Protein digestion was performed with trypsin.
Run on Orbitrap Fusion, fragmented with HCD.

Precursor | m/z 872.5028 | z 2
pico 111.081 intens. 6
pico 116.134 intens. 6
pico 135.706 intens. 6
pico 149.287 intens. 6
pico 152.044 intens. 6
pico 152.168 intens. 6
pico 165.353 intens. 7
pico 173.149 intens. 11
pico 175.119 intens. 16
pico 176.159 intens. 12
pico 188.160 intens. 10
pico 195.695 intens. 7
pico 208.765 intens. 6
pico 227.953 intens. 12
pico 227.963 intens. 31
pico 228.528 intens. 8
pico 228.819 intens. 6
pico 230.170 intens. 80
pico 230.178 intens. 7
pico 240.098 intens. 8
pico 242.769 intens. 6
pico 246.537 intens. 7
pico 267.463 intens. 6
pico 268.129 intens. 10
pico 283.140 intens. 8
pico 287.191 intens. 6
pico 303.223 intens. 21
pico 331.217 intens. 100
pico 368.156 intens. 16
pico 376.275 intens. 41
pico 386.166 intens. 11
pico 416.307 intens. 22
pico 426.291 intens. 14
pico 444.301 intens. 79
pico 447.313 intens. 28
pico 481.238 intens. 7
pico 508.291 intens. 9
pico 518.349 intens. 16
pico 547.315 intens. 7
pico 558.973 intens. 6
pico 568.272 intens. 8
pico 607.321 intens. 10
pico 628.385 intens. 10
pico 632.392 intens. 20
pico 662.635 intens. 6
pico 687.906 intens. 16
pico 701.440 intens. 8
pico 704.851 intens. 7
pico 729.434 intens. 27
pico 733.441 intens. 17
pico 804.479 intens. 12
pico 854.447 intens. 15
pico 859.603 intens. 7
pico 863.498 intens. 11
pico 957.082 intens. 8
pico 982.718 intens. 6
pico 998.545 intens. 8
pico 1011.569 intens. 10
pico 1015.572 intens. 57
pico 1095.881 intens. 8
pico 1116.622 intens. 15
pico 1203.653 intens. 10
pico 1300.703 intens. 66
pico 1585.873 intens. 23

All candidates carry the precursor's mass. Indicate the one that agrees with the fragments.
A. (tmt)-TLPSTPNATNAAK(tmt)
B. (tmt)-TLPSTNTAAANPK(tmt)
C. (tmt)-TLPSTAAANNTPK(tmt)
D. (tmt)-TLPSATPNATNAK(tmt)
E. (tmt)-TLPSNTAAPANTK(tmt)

A = (tmt)-TLPSTPNATNAAK(tmt). For the b and y ions, the match counts are 16 for A, 10 for B, 10 for C, 10 for D and 7 for E.

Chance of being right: 99%
Assigned peaks: 376.28 [y1] | 447.31 [y2] | 518.35 [y3] | 632.39 [y4] | 733.44 [y5] | 804.48 [y6] | 1015.57 [y8] | 508.29 [y8²⁺] | 1116.62 [y9] | 1203.65 [y10] | 1300.70 [y11] | 331.22 [b1] | 444.30 [b2] | 628.39 [b4] | 729.43 [b5] | 1011.57 [b8] | 998.55 [y8-NH3] | 426.29 [b2-H2O] | 303.22 [a1] | 416.31 [a2] | 701.44 [a5] | 863.50 [prec-H2O²⁺] | 283.14 [internal PNA] | 568.27 [internal PSTPNA] | 230.17 [tag ion]